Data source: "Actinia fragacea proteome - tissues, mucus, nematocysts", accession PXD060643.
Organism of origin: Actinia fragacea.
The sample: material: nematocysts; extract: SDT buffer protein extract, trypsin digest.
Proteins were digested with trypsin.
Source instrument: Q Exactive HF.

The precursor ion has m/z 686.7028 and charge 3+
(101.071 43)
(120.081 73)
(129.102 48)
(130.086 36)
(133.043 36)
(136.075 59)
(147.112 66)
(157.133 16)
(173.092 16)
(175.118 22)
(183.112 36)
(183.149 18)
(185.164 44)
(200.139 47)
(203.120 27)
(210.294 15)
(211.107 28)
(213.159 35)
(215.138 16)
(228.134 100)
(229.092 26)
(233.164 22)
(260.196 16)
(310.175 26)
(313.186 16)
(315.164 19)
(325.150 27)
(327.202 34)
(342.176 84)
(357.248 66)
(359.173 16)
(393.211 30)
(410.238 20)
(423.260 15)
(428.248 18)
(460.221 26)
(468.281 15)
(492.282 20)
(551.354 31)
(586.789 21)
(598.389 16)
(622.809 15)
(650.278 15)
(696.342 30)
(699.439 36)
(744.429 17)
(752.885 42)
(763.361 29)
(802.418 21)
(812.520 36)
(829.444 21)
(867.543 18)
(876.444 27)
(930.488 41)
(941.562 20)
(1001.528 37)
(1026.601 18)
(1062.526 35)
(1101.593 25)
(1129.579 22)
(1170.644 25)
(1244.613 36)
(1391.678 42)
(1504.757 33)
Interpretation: LNNLVLFDQATYDKLYK - 99%
Molecular formula: C96H148N22O28 | Theoretical neutral mass: 2057.0833 Da | Precursor mass error: +1.6 ppm | Matched intensity: 59% | Cleavages seen: 14 of 16 | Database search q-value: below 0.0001 | Residues the ladder does not order: L1-N2, Y12-D13
Labelled peaks: y1 +K 147.112 | y2 +Y 310.175 | y3 +L 423.260 | y4 +K 551.354 | y6 +YD 829.444 | y7 +T 930.488 | y8 +A 1001.528 | y9 +Q 1129.579 | y10 +D 1244.613 | y10++ 622.809 | y11 +F 1391.678 | y11++ 696.342 | y12 +L 1504.757 | y12++ 752.885 | y13++ +V 802.418 | b2 +LN 228.134 | b3 +N 342.176 | y1-H2O 129.102 | y1-NH3 130.086 | b2-NH3 211.107 | b3-NH3 325.150 | a2 200.139 | internal-AT 173.092 | internal-LV-CO 185.164 | internal-LV 213.159 | internal-NN 229.092 | internal-NLV 327.202 | imm. Q 101.071 | imm. F 120.081 | imm. Y 136.075